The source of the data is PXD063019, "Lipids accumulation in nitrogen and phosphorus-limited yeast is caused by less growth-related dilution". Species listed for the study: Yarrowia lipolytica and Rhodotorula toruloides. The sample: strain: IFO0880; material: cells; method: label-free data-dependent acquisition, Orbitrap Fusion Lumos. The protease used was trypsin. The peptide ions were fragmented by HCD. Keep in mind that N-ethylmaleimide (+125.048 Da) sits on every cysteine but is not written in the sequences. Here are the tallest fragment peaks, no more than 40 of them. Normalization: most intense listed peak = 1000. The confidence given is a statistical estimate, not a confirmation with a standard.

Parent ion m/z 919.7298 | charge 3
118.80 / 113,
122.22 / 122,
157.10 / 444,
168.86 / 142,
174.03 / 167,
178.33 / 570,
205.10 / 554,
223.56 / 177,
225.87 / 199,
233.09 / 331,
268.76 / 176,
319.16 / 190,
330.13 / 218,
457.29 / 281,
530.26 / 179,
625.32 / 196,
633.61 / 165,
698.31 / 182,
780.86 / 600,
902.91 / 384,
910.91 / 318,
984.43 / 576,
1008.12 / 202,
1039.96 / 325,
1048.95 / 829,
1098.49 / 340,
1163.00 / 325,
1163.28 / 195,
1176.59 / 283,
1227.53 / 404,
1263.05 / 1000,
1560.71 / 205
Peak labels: y22^2 1263.05, y18^2 1048.95, y14^2 780.86, y17^2 984.43, a2 205.10, y21^2 1227.53, y16^2 902.91, y19^2 1098.49, b2 233.09, y18-18^2 1039.96, y20^2 1163.00, y10 1176.59, y4 457.29, int. AEE 330.13, y14 1560.71
Matches:
#1 TMAEEVEYEDGPDDQGQMFQRPGK [0.90]
Share of listed intensity explained: 64% | Bonds covered: 10 of 23 | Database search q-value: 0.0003 | Precursor neutral mass: 2756.168 Da